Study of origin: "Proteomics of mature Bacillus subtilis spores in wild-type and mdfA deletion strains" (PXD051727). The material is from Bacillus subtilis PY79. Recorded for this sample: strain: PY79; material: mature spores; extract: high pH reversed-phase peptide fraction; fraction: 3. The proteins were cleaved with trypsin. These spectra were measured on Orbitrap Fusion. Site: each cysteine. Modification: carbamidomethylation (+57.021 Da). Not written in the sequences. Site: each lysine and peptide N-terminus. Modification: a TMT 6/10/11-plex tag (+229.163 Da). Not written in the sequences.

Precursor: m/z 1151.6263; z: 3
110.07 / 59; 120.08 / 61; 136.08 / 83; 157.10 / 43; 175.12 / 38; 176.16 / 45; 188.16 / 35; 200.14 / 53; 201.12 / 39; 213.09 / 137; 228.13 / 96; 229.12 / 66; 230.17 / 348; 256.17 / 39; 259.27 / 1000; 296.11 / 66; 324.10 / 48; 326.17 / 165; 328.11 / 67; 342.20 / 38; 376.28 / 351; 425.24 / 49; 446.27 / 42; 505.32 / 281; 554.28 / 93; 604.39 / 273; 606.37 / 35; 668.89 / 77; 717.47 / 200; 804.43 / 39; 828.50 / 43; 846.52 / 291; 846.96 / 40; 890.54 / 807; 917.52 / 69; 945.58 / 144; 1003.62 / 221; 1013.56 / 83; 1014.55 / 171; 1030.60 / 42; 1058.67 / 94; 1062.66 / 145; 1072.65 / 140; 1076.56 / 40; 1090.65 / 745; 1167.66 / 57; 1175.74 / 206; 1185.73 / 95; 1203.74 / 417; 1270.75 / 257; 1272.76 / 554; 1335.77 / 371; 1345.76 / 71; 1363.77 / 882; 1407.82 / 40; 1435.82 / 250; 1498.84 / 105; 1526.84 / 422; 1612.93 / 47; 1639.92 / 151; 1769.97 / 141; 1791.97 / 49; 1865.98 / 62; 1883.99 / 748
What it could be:
1. SKTDLSICYIEDIADPDLVEIVEK (prob. 99%)
Formula: C145[13C]12H257N30[15N]3O50S; Calculated mass: 3451.8616 Da; Error: -1.3 ppm; Matched intensity: 73%; Bond coverage: 16 of 23; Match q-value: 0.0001; Precursor neutral mass: 3451.857 Da; Order not fixed by the main ion series: S1-D4, E11-D12, I13-D15, P16-D17
Ions assigned: 376.28 is y1, 505.32 is y2, 604.39 is y3, 717.47 is y4, 846.52 is y5, 945.58 is y6, 1058.67 is y7, 1270.75 is y9, 890.54 is b4, 1003.62 is b5, 1090.65 is b6, 1203.74 is b7, 1363.77 is b8, 1526.84 is b9, 1639.92 is b10, 1883.99 is b12, 828.50 is y5-H2O, 1072.65 is b6-H2O, 1185.73 is b7-H2O, 1345.76 is b8-H2O, 1865.98 is b12-H2O, 1062.66 is a6, 1175.74 is a7, 1335.77 is a8, 1498.84 is a9, 201.12 is internal-LS, 213.09 is internal-DP, 229.12 is internal-DL, 296.11 is internal-CY-CO, 324.10 is internal-CY, 326.17 is internal-PDL, 328.11 is internal-DPD, 342.20 is internal-LVE, 425.24 is internal-PDLV, 554.28 is internal-PDLVE, 136.08 is Y immonium, 230.17 is intact tag